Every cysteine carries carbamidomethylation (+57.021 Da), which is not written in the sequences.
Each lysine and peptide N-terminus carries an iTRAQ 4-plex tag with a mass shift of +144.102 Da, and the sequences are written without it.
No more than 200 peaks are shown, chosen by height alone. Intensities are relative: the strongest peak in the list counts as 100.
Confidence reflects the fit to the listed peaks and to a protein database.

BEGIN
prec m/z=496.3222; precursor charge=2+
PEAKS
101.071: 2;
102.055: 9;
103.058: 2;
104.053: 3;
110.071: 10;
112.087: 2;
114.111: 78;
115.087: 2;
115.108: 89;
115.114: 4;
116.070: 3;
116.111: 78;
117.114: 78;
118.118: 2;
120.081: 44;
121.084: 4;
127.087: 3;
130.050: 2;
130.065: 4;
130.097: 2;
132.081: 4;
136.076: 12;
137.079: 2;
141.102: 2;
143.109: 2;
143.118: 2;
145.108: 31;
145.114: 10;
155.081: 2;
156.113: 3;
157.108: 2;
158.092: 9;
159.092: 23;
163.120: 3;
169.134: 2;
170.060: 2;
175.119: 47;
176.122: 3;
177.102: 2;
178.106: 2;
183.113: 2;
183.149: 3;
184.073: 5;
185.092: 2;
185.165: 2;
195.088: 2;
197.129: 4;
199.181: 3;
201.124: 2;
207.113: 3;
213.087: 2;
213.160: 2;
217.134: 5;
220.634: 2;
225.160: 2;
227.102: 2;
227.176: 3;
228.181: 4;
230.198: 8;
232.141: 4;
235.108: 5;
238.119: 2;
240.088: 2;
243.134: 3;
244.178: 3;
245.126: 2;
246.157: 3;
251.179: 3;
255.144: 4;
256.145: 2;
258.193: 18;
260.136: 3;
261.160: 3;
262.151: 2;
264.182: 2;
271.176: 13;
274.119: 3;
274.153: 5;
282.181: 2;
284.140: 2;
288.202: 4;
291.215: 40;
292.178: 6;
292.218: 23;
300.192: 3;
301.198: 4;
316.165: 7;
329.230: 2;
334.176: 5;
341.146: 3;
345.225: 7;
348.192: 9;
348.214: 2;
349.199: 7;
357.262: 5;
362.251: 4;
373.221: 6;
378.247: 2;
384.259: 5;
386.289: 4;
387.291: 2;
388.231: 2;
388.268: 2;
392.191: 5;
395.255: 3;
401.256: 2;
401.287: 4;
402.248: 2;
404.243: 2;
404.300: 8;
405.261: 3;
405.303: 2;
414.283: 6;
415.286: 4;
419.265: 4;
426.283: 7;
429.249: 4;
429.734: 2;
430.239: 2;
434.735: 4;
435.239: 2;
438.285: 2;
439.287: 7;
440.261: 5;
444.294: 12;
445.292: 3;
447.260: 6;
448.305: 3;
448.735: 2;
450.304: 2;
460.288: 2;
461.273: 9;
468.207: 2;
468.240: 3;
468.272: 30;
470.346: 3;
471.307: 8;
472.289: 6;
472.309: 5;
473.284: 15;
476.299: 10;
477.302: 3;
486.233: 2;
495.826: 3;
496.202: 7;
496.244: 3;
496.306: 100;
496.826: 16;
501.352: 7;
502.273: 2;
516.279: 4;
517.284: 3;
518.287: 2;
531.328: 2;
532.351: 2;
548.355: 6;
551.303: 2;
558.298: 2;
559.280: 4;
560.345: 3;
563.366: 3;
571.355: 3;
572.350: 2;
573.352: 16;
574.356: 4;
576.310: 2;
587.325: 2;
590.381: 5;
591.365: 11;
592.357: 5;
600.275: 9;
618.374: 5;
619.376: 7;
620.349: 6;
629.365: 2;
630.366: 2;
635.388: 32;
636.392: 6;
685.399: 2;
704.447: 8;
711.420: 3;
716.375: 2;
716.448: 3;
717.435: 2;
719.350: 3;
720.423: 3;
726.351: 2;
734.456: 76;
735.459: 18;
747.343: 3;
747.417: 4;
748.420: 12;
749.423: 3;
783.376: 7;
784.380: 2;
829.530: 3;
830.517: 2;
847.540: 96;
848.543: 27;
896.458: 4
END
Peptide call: IVSFLLR
Match probability: 0.99
Modifications: only the fixed ones; Calculated mass: 990.6348 Da; Precursor mass error: -5.0 ppm; Explained intensity: 47%; Bond coverage: 6 of 6; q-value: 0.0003; Source protein: Ankyrin repeat domain-containing protein 22 (Ankrd22, Q9D3J5); Location: 55-61; Organism: Mus musculus; Observed mass: 990.630 Da; Stretches of unproven order: none
Explained peaks:
y1 +R 175.119
y2 +L 288.202
y3 +L 401.287
y4 +F 548.355
y5 +S 635.388
y6 +V 734.456
b1 +I 258.193
b2 +V 357.262
b3 +S 444.294
b4 +F 591.365
b5 +L 704.447
y1-H2O 157.108
y1-NH3 158.092
y2-NH3 271.176
y3-NH3 384.259
y4-NH3 531.328
y6-H2O 716.448
y6-NH3 717.435
b3-H2O 426.283
b4-H2O 573.352
a1 230.198
a4 563.366
internal-VSF-H2O 316.165
internal-VSF 334.176
internal-SFL 348.192
internal-VSFL 447.260
internal-SFLL 461.273
imm(R-NH3) 112.087
imm(F) 120.081
intact tag 145.108
tag reporter 114.111
tag reporter 115.108
tag reporter 115.114
tag reporter 116.111
tag reporter 117.114
tag reporter isotope 118.118
imm(F) isotope 121.084
y1 isotope 176.122
b4-H2O isotope 574.356
y5 isotope 636.392
y6 isotope 735.459

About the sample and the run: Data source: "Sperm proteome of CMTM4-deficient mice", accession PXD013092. The specimen is from Mus musculus. Sample conditions: material: sperm; itraq mix: Cmtm4 knockout and wild type. The peptides result from digestion with trypsin. These spectra were measured on Q Exactive.